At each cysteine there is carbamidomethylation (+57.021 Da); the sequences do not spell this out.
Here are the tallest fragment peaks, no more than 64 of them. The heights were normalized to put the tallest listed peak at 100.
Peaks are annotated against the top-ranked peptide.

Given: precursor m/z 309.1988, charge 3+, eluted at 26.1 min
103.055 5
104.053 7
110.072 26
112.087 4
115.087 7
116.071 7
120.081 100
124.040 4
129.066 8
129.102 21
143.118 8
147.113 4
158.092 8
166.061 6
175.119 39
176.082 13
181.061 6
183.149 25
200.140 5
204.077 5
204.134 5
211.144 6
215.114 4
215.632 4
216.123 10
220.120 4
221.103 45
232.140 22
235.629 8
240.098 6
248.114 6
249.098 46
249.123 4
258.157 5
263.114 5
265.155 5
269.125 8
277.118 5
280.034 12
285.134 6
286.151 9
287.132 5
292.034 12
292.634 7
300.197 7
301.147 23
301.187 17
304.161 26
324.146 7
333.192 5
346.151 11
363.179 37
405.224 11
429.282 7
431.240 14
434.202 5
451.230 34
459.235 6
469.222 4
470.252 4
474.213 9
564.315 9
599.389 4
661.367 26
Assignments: 147.113 [y1]; 204.134 [y2]; 301.187 [y3]; 429.282 [y4]; 599.389 [y6]; 300.197 [y6^2]; 129.102 [y1-H2O]; 200.140 [a2]
Peptide matches:
1. NLVGIKPGK [low, 55%]
2. NLVGLKPGK [very low, 20%]
Neutral mass: 924.575 Da

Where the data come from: Peptides were produced with trypsin as the protease. How were the spectra acquired? On Q Exactive HF, using HCD.